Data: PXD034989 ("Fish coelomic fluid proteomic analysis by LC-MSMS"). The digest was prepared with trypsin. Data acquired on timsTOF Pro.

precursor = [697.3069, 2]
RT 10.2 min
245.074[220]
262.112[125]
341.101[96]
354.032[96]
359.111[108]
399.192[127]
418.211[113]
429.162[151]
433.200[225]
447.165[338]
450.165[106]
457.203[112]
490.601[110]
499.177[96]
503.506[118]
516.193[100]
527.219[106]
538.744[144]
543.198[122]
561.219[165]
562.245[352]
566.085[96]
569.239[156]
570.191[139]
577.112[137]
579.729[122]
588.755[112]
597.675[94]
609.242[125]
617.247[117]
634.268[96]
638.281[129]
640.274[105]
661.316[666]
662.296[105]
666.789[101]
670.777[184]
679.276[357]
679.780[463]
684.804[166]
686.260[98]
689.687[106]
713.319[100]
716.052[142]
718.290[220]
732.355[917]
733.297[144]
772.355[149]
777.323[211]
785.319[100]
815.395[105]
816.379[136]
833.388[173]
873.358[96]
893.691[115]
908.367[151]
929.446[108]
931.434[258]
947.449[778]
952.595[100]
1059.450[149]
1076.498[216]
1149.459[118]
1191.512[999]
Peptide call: TTDENTAVEEER
Match probability: 0.99
Other possibilities: none
Molecular formula: C54H88N16O27 | Theoretical neutral mass: 1392.6005 Da | Matched intensity: 49% | Backbone bonds with an ion: 8 of 11 | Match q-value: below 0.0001 | Precursor neutral mass: 1392.599 Da | Residues whose order the peaks leave open: E10-R12
Ion assignments:
| m/z | ion |
|---|---|
| 429.162 | b4-H2O |
| 433.200 | y3 |
| 447.165 | b4 |
| 538.744 | y9++ |
| 543.198 | b5-H2O |
| 561.219 | b5 |
| 562.245 | y4 |
| 638.281 | y11-NH3++ |
| 661.316 | y5 |
| 732.355 | y6 |
| 733.297 | b7 |
| 815.395 | y7-H2O |
| 816.379 | y7-NH3 |
| 833.388 | y7 |
| 929.446 | y8-H2O |
| 947.449 | y8 |
| 1059.450 | y9-NH3 |
| 1076.498 | y9 |
| 1191.512 | y10 |